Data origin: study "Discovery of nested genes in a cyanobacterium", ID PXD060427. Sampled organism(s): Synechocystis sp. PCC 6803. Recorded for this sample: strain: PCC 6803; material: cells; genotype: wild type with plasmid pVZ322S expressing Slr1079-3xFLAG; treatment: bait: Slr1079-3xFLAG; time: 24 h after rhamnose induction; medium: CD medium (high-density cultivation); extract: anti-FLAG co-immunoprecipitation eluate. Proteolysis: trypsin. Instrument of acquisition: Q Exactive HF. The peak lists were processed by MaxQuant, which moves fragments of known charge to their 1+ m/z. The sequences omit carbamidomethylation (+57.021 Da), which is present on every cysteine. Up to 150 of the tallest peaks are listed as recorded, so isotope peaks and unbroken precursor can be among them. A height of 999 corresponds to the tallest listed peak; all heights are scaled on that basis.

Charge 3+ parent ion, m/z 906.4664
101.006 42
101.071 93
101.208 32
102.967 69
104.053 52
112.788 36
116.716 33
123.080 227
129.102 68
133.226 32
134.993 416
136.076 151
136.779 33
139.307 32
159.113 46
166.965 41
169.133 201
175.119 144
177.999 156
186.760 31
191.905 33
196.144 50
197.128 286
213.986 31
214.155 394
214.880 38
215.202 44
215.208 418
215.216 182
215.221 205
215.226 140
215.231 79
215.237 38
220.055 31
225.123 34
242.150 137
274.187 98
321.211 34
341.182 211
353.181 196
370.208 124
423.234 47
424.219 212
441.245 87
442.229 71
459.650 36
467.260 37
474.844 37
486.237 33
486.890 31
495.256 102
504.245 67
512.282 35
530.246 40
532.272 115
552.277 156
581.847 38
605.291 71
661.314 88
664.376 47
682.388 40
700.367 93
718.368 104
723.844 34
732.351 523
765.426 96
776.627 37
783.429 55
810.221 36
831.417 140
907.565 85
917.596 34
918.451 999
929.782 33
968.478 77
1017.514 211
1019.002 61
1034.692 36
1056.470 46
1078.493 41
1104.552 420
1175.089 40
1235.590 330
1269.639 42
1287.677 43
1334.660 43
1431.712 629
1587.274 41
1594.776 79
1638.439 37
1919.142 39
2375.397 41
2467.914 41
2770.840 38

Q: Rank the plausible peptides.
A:
1) QIQAAGLTPDKYPVMSVSVAEEEVR | near certain

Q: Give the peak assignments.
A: a(1) = 101.07, immonium M = 104.05, immonium Y = 136.08, int PV-CO = 169.13, y(1) = 175.12, int PV = 197.13, a(2) = 214.16, b(2)-NH3 = 225.12, b(2) = 242.15, y(2) = 274.19, int PDK = 341.18, b(3)-NH3 = 353.18, b(3) = 370.21, b(4)-H2O = 423.23, b(4)-NH3 = 424.22, b(4) = 441.25, int TPDK = 442.23, b(5)-NH3 = 495.26, int PDKY = 504.25, b(5) = 512.28, y(4) = 532.27, b(6)-NH3 = 552.28, y(5) = 661.31, b(7)-H2O = 664.38, b(7) = 682.39, int PDKYPV = 700.37, y(6) = 732.35, b(8)-H2O = 765.43, b(8) = 783.43, y(7) = 831.42, y(8) = 918.45, y(9) = 1017.51, y(10) = 1104.55, y(11) = 1235.59, b(12)-NH3 = 1269.64, y(12) = 1334.66, y(13) = 1431.71, y(14) = 1594.78

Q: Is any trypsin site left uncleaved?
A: 1 left uncut: after K11.

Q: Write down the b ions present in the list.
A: b2, b3, b4, b5, b7 and b8.

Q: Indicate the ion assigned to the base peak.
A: For m/z 918.451, the assignment is y(8): the last 8 residues (SVAEEEVR), charge 1+.